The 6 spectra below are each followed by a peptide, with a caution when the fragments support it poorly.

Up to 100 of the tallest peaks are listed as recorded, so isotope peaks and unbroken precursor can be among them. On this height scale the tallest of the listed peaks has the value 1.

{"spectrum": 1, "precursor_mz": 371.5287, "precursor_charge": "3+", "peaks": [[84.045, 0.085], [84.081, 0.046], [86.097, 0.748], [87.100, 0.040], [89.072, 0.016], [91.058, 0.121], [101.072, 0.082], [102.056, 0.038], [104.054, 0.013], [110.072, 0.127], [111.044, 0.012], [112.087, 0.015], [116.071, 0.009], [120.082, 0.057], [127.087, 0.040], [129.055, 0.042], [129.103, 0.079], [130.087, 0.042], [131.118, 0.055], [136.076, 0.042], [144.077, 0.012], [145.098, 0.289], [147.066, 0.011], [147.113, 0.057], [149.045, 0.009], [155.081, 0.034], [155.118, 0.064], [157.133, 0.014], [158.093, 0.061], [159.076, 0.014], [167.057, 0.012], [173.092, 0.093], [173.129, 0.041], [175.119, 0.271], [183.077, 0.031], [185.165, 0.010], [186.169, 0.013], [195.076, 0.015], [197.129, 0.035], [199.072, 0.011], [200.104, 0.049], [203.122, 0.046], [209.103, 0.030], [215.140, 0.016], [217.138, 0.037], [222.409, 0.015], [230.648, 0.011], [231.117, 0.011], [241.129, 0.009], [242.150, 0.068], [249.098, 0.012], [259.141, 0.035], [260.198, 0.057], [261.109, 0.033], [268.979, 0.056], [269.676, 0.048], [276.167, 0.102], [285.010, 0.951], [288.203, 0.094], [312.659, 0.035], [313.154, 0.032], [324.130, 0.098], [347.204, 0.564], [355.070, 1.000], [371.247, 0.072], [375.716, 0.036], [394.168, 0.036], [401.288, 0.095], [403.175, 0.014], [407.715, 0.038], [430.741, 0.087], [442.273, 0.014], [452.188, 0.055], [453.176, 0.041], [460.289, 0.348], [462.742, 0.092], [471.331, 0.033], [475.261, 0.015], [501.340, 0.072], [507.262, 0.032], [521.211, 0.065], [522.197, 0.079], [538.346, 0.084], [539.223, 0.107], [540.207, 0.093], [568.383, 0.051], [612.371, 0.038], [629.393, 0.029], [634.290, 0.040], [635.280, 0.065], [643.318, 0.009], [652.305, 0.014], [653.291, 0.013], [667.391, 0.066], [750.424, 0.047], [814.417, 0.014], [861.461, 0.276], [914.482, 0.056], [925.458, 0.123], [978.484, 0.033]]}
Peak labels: y1 +R at 175.12 | y2 +T at 276.17 | y3 +A at 347.20 | y4 +L at 460.29 | y4(2+) at 230.65 | b3 +DAH at 324.13 | b4 +Q[+0.9840] at 453.18 | b5 +S at 540.21 | b6 +L at 653.29 | y1-17 at 158.09 | y2-17 at 259.14 | b5-18 at 522.20 | b6-18 at 635.28 | a2 at 159.08 | immonium L/I at 86.10 | immonium H at 110.07 | immonium R-17 at 112.09 | immonium L/I+i at 87.10
Peptide call: DAHQ[+0.9840]SLLATR (very likely, 90%)
Mass error: +1.9 ppm | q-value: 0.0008 | Source protein: Pyruvate carboxylase (SMACR_05967, A0A8S8ZUM7) | Residues: 545-554

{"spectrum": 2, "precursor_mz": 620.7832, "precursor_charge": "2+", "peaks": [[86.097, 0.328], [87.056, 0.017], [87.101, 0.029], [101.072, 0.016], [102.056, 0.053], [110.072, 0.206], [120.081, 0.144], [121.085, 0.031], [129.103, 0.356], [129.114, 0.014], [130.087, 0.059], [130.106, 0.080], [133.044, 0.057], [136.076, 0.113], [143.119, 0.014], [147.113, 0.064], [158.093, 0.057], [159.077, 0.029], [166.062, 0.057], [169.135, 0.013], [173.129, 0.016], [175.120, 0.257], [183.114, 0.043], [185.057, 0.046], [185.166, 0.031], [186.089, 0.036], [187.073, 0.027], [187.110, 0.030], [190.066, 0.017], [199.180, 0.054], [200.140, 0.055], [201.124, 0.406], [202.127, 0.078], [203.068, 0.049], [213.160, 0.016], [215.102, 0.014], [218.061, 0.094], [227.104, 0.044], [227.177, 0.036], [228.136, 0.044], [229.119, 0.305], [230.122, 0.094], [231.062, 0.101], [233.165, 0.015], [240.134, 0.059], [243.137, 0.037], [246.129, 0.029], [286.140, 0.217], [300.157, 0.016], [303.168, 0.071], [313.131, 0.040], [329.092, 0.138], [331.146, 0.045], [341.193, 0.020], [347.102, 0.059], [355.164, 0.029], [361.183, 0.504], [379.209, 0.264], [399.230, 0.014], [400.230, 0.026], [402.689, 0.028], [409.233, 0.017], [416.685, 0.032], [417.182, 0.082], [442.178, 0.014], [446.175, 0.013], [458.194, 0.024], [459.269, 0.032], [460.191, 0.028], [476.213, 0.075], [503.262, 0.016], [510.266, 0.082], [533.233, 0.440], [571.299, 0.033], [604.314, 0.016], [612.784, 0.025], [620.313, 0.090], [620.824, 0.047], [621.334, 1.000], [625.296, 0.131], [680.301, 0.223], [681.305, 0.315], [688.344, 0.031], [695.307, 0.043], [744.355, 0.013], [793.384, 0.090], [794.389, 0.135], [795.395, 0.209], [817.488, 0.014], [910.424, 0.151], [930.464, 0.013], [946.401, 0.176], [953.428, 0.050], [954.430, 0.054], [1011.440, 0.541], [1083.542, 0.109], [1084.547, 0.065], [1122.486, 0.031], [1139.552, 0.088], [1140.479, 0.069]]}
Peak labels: y1 +R at 175.12 | y4 +TAY at 510.27 | y5 +D at 625.30 | y7 +GI at 795.40 | y8 +D at 910.42 | b2 +DD at 231.06 | y1-17 at 158.09 | y6-17(2+) at 361.18 | a2 at 203.07 | int(DGI) at 286.14 | immonium L/I at 86.10 | immonium R at 129.11 | immonium Y at 136.08 | immonium L/I+i at 87.10
Peptide call: DDVDGIDTAYR picked at isotope +1 (near certain, 99%)
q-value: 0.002 | Source protein: Alanine--tRNA ligase (ALA1, A0A8S8ZG11) | Residues: 430-440

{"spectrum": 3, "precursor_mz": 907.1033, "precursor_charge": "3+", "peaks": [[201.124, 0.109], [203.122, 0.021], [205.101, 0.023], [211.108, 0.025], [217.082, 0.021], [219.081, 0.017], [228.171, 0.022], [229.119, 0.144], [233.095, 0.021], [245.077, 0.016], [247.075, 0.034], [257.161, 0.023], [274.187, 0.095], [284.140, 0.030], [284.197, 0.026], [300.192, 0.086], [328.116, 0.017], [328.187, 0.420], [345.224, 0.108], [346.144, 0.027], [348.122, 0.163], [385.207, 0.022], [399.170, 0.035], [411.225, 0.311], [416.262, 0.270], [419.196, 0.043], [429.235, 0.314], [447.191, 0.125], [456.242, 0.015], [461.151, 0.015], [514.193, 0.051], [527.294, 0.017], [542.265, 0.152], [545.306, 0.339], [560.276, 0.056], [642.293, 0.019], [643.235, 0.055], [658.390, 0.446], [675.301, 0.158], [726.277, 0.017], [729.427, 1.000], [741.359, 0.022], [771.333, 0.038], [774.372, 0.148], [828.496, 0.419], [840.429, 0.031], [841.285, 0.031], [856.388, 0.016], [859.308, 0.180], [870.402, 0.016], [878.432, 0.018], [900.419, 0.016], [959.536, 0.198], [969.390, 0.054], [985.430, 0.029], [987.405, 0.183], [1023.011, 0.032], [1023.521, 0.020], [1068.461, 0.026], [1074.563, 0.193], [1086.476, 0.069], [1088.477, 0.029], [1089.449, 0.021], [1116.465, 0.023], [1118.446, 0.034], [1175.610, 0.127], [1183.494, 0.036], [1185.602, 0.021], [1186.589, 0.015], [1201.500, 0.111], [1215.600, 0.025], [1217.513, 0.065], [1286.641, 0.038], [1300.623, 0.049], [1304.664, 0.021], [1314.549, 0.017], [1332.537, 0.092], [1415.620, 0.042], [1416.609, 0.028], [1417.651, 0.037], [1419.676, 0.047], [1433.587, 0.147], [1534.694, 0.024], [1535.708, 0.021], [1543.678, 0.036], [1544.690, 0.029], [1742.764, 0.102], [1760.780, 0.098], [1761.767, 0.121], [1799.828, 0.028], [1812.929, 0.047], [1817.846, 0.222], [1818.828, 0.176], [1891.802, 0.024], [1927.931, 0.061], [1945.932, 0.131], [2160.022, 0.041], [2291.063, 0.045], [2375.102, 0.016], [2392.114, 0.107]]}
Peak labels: y2 +VR at 274.19 | y3 +A at 345.22 | y4 +A at 416.26 | y5 +E at 545.31 | y6 +L at 658.39 | y7 +A at 729.43 | y8 +V at 828.50 | y9 +M at 959.54 | y10 +D at 1074.56 | y11 +T at 1175.61 | y12 +E at 1304.66 | y13 +D at 1419.68 | y14 +D at 1534.69 | y16 +PW at 1817.85 | y17 +K at 1945.93 | y18(2+) +V at 1023.01 | y19 +D at 2160.02 | y20 +M at 2291.06 | y21 +T at 2392.11 | b2 +[+27.9949]-SI at 229.12 | b3 +V at 328.19 | b4 +T at 429.24 | b5 +M at 560.28 | b6 +D at 675.30 | b7 +V at 774.37 | b10 +KPW at 1185.60 | b11 +D at 1300.62 | b15 at 1760.78 | b16 +M at 1891.80 | b21 at 2375.10 | y2-17 at 257.16 | y5-18 at 527.29 | y12-18 at 1286.64 | y16-18 at 1799.83 | y16-18(2+) at 900.42 | y17-18 at 1927.93 | b2-18 at 211.11 | b4-18 at 411.23 | b5-18 at 542.27 | b15-18 at 1742.76 | a2 at 201.12 | a3 at 300.19 | int(TM-28) at 205.10 | int(TD) at 217.08 | int(MD-28) at 219.08 | int(VK) at 228.17 | int(TM) at 233.10 | int(DE) at 245.08 | int(MD) at 247.08 | int(PW) at 284.14 | int(VAL) at 284.20 | int(MDV) at 346.14 | int(TMD) at 348.12 | int(ALEA) at 385.21 | int(PWD) at 399.17 | int(VTMD) at 447.19 | int(DDET) at 461.15 | int(PWDD) at 514.19 | int(PWDDE) at 643.24 | y18(2+)+i at 1023.52 | y14+i at 1535.71
Peptide call: [+27.9949]-SIVTMDVKPWDDETDMVALEAAVR (very likely, 90%)
Mass error: +0.0 ppm | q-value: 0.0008 | Source protein: Elongation factor 1-beta (SMACR_07431, A0A8S8ZQ80) | Residues: 145-168

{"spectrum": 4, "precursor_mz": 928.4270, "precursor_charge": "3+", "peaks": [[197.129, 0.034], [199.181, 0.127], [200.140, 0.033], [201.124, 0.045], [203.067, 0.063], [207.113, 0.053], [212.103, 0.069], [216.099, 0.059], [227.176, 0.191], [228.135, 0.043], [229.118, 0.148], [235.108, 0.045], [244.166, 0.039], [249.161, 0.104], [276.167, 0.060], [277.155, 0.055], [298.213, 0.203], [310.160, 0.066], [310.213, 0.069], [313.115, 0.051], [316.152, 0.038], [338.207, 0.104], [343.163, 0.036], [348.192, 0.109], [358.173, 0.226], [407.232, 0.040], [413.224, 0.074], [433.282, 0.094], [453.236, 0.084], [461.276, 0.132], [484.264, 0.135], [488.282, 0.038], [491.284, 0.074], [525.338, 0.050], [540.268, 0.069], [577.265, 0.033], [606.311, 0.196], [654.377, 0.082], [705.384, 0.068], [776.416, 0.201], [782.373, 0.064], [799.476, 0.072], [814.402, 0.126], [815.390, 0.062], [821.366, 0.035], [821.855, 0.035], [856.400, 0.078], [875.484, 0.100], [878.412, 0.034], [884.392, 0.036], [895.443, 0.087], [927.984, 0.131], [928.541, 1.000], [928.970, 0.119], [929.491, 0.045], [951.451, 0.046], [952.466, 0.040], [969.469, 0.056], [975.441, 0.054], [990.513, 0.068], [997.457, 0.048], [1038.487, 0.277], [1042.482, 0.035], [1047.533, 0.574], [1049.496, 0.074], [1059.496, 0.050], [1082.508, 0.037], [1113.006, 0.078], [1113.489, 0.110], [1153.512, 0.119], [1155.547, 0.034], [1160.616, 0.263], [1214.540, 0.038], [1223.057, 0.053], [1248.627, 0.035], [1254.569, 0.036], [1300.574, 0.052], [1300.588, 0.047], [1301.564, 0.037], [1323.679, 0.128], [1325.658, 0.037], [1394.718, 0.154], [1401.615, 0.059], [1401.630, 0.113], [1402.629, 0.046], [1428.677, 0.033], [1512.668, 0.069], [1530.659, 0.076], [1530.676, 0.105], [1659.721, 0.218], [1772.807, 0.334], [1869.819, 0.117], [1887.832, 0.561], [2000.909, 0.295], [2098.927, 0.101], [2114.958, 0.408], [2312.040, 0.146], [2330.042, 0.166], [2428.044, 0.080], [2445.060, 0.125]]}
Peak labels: -
Peptide call: none found

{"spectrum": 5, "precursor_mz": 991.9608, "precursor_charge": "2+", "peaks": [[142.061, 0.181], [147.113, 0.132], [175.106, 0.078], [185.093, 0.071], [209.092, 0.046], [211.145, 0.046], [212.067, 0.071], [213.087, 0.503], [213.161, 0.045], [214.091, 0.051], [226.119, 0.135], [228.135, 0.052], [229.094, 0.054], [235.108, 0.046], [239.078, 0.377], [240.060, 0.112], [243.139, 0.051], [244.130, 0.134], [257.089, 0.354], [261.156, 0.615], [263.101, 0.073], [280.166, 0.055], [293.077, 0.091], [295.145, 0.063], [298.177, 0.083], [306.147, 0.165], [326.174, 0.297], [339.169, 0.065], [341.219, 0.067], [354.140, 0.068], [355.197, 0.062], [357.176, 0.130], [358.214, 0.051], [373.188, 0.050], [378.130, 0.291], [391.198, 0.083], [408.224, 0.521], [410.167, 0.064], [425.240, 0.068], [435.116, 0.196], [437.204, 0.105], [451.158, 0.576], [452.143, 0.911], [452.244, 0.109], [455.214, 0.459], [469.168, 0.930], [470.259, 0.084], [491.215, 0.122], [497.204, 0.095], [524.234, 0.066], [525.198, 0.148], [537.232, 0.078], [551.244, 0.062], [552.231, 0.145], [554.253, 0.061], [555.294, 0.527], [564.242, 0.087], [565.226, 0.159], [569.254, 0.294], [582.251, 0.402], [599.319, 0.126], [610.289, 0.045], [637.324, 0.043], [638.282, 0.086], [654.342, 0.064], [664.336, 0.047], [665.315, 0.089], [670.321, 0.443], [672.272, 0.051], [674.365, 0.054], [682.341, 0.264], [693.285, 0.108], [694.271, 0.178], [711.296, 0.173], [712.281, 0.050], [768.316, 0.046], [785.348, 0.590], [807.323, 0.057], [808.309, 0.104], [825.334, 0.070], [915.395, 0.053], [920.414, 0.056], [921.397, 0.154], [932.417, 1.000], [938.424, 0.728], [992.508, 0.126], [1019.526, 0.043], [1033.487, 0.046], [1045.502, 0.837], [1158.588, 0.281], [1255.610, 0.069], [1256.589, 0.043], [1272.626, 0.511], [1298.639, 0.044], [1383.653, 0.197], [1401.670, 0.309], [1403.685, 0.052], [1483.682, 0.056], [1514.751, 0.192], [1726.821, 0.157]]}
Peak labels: -
Peptide call: unknown

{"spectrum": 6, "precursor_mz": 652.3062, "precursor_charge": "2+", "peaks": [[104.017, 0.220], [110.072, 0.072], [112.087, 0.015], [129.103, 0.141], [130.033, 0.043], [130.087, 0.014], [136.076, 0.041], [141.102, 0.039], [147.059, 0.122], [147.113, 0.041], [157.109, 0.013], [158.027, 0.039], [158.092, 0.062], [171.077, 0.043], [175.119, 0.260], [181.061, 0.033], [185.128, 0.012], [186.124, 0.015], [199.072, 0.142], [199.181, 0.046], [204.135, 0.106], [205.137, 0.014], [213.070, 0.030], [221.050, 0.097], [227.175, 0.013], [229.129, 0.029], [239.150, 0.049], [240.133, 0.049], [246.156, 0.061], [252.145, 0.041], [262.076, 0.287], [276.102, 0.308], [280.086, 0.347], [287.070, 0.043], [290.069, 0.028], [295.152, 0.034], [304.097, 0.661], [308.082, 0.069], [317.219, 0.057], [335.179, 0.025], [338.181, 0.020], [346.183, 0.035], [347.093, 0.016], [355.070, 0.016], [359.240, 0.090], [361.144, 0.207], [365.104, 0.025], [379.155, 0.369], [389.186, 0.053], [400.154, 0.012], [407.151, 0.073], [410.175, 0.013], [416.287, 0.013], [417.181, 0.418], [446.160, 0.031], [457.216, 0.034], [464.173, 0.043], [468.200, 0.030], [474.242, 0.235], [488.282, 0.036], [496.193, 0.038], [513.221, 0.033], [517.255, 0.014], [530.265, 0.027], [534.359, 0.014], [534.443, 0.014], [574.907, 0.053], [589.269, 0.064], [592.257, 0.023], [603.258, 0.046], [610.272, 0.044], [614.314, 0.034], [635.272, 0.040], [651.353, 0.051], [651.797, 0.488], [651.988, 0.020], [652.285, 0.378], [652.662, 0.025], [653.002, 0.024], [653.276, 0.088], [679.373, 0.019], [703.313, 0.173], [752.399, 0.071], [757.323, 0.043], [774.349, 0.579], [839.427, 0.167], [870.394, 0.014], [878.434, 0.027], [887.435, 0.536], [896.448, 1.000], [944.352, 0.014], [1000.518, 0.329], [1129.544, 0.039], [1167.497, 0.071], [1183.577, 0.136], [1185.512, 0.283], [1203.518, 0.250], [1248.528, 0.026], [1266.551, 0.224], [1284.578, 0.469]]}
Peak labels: y1 +R at 175.12 | y3 +GN at 346.18 | y4 +Q at 474.24 | y5 +D at 589.27 | y6 +N at 703.31 | y7 +A at 774.35 | y8 +I at 887.44 | y9 +I at 1000.52 | b2 +C[+71.0371]E at 304.10 | b3 +I at 417.18 | b4 +I at 530.27 | y1-18 at 157.11 | y1-17 at 158.09 | y4-17 at 457.22 | y7-17 at 757.32 | a1 at 147.06 | a2 at 276.10 | a3 at 389.19 | immonium R-17 at 112.09
Peptide call: C[+71.0371]EIIANDQGNR (likely, 75%) / another sequence or form (long shot, 25%)

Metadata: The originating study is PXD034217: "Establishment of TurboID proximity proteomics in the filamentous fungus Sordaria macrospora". Taxonomy: Sordaria macrospora. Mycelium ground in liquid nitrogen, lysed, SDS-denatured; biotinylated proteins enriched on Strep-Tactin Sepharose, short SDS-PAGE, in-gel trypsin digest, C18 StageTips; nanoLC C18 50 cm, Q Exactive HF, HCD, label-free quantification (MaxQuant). The peptides result from digestion with trypsin. MS/MS acquired on Q Exactive HF. Peaks come from MaxQuant's processed lists, in which most multiply charged fragments are given as 1+.